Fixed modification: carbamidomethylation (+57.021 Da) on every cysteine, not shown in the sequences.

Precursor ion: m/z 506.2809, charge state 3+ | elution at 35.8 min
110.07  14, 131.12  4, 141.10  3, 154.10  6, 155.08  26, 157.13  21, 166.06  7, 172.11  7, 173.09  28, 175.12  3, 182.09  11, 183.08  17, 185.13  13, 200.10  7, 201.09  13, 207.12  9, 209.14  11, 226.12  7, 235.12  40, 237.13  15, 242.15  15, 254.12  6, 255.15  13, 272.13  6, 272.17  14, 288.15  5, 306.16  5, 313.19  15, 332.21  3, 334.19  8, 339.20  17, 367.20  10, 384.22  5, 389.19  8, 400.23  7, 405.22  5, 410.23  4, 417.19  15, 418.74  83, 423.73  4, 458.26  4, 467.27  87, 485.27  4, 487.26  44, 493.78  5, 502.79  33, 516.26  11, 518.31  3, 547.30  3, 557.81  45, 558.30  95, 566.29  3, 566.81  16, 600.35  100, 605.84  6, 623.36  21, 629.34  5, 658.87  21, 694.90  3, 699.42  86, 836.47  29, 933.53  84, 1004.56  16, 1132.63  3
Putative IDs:
  EAALQAPHVLSQPR (99%)
Mods: none | Formula: C66H109N21O20 | Error: +3.4 ppm | Share of listed intensity explained: 88% | From protein: Transmembrane protein 266 (TMEM266, Q2M3C6) | Residues: 270-283 | Measured neutral mass: 1515.821 Da
Peaks accounted for: 110.07: H immonium, 157.13: internal-AL-CO, 172.11: internal-QA-CO, 173.09: a_2+, 175.12: y_1+, 183.08: b_2-H2O+, 185.13: internal-AL, 200.10: internal-QA, 201.09: b_2+, 207.12: internal-PH-CO, 209.14: internal-HV-CO, 226.12: internal-QP, 235.12: internal-PH, 237.13: internal-HV, 242.15: internal-LQ, 254.12: b_3-H2O+, 255.15: y_2-NH3+, 272.13: b_3+, 272.17: y_2+, 306.16: internal-APH, 313.19: internal-ALQ, 334.19: internal-PHV, 367.20: b_4-H2O+, 384.22: internal-AALQ, 400.23: y_3+, 405.22: internal-APHV, 418.74: y_7++, 458.26: y_8-H2O++, 467.27: y_8++, 487.26: y_4+, 493.78: y_9-H2O++, 502.79: y_9++, 557.81: y_10-H2O++, 558.30: y_10-NH3++, 566.29: b_6-H2O+, 566.81: y_10++, 600.35: y_5+, 623.36: y_11++, 658.87: y_12++, 699.42: y_6+, 836.47: y_7+, 933.53: y_8+, 1004.56: y_9+, 1132.63: y_10+

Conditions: The biological source of the sample is Homo sapiens. Protease: trypsin. The technique used to fragment the peptides was HCD.